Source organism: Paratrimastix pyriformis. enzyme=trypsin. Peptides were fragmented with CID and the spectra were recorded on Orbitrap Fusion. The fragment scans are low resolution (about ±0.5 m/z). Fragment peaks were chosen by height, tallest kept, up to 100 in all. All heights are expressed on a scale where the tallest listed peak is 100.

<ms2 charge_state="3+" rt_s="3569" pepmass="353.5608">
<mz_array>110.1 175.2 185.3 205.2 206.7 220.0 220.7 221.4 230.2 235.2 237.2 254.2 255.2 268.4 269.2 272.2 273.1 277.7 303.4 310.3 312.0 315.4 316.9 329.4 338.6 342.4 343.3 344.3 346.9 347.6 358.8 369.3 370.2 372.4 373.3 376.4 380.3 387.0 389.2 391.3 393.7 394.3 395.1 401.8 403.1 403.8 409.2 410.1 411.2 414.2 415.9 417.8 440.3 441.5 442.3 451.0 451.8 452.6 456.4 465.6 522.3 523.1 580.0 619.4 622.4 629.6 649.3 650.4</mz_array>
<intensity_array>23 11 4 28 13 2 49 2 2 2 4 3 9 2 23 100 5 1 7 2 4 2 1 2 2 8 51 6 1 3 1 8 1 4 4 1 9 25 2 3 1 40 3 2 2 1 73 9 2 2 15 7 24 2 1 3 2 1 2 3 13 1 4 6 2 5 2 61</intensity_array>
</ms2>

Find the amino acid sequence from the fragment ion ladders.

The neutral mass is 1057.661 Da for the 3+ precursor at m/z 353.5608.

y series from the C-terminal end, starting value H2O + H+ (19.018):
y1 175.2: +156.2 = R
y2 272.2: +97.0 = P
y3 409.2: +137.0 = H
y4 522.3: +113.1 = L/I
y5 619.4: +97.1 = P
Going from the last y ion to the whole peptide (MH+): 439.3 = a gap, perhaps L/I + P, after taking off the terminal +229.16

b-ion ladder, read starting at the N-terminus, from a single proton (1.007):
b1 343.3: +342.3 = L/I with the terminal +229.16
b2 440.3: +97.0 = P
b4 650.4: +210.1 = a gap, perhaps L/I + P
Last b ion to MH+ minus water: 390.3 = residues not identified by this step

[+229.1629]-LPPLHPR matches; calculated mass 1057.660 Da. Note that the steps do not separate L from I.

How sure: 99%
Identified fragments:
m/z 175.2: y1
m/z 272.2: y2
m/z 409.2: y3
m/z 205.2: y3++
m/z 522.3: y4
m/z 619.4: y5
m/z 310.3: y5++
m/z 343.3: b1
m/z 440.3: b2
m/z 220.7: b2++
m/z 269.2: b3++
m/z 650.4: b4
m/z 394.3: b5++
m/z 254.2: y2-H2O
m/z 255.2: y2-NH3
m/z 391.3: y3-H2O
m/z 110.1: Imm-H
m/z 410.1: y3 isotope
m/z 441.5: b2 isotope
m/z 523.1: y4 isotope